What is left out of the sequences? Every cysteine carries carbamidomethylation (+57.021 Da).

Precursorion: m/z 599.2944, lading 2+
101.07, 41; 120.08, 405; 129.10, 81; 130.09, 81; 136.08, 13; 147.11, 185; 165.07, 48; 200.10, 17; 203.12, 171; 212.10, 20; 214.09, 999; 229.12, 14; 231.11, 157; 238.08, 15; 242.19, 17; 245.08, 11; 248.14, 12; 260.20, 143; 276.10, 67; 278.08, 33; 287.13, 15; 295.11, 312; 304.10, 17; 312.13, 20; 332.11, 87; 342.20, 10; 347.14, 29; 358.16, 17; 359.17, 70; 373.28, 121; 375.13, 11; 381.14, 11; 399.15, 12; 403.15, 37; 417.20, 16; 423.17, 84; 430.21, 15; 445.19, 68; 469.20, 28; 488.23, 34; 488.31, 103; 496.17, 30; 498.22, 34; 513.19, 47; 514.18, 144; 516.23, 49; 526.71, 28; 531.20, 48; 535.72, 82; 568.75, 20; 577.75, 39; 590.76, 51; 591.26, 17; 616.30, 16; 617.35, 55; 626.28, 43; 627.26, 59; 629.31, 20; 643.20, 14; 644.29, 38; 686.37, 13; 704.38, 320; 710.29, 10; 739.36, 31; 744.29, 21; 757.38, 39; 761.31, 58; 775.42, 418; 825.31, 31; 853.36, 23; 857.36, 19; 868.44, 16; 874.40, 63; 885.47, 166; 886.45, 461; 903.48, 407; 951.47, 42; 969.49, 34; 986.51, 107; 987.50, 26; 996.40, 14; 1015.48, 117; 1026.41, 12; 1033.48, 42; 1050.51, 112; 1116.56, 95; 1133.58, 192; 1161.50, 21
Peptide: FM(ox)QASEDLLK
Confidence: almost certain
PTMs: oxidation on M2 | Monoisotopic mass: 1196.5747 Da | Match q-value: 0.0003
Labelled peaks:
y1	147.11
y2	260.20
y3	373.28
y4	488.31
y5	617.35
y6	704.38
y7	775.42
y8	903.48
y9	1050.51
b2	295.11
b3	423.17
b7	825.31
y1-H2O	129.10
y1-NH3	130.09
y2-H2O	242.19
y6-H2O	686.37
y8-H2O	885.47
y8-NH3	886.45
y9-CH4SO	986.51
b2-CH4SO	231.11
b3-CH4SO	359.17
b4-CH4SO	430.21
b7-CH4SO	761.31
b8-CH4SO	874.40
int(QA)	200.10
int(DL)	229.12
int(ED)	245.08
int(M(ox)Q)	276.10
int(QAS)	287.13
int(SED)	332.11
int(DLL)	342.20
int(M(ox)QA)	347.14
int(EDL)	358.16
int(ASED)	403.15
int(SEDL)	445.19
imm Q	101.07
imm F	120.08

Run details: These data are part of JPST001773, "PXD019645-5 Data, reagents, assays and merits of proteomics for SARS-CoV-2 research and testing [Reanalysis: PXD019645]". Digestion was done with trypsin. Instrument for these spectra: Orbitrap Fusion Lumos.